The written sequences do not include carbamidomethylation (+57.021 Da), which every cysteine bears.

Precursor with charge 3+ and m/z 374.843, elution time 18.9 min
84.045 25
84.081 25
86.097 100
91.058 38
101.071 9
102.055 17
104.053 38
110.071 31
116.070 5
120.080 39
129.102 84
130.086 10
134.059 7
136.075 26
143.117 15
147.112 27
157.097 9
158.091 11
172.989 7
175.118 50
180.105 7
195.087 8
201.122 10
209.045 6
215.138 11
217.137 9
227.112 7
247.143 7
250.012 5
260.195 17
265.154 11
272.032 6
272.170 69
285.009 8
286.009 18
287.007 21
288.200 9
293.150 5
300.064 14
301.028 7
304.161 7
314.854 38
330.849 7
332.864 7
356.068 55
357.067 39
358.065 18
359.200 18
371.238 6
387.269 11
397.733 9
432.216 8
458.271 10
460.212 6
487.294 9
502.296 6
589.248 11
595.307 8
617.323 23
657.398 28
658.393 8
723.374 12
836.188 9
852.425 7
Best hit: SRESEFDPR
Est. probability: 0.95
Runners-up: none
Modified residues: none
Chemical formula: C46H71N15O18
Theoretical neutral mass: 1121.5102 Da
Neutral mass: 1121.507 Da
Stretches of unproven order: S1-S4, F6-D7
Matched peaks: [(175.118, "y1"), (272.170, "y2"), (460.212, "b4"), (589.248, "b5"), (158.091, "y1-NH3"), (227.112, "b2-NH3"), (84.045, "imm E-H2O"), (102.055, "imm E"), (120.080, "imm F")]

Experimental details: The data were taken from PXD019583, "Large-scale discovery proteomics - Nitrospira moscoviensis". The biological material was derived from Nitrospira moscoviensis. Proteolytic enzyme: trypsin. Data acquired on Q Exactive.